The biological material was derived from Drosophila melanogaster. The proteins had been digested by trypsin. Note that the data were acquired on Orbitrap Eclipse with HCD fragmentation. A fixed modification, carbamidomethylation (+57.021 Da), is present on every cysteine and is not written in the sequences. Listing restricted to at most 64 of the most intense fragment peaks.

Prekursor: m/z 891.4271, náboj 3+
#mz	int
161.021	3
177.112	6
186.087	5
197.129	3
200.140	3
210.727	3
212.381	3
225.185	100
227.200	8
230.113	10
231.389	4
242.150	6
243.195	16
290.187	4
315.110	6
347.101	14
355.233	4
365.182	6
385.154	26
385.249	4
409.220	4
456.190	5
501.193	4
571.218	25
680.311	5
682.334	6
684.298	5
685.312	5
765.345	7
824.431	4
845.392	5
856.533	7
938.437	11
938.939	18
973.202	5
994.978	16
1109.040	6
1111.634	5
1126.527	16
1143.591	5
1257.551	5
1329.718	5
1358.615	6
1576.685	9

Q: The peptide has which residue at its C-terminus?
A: R, that is, arginine.

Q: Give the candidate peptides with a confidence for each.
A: (pyro)-QLCADIISVLSMTMGSGKDCLAYR [confident, 99%]

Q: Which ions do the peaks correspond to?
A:
385.154,b3
571.218,b5
938.939,b18^2+ isotope
994.978,y18^2+
1126.527,y10
347.101,int(CAD)
938.437,b18^2+
1576.685,y14
1358.615,y12
682.334,y5
1109.040,y20^2+
1257.551,y11
456.190,b4
845.392,y15^2+
684.298,b6
409.220,y3
197.129,a2

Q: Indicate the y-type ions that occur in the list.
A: y3, y5, y10, y11, y12, y14, y15, y18 and y20.

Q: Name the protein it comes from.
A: 26S proteasome non-ATPase regulatory subunit 2 (Rpn1, Q9VW54), residues 118 to 141.

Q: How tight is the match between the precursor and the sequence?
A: Calculated m/z 891.4232 implies an error of +4.4 ppm.

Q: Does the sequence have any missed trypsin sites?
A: 1 in total, after K18.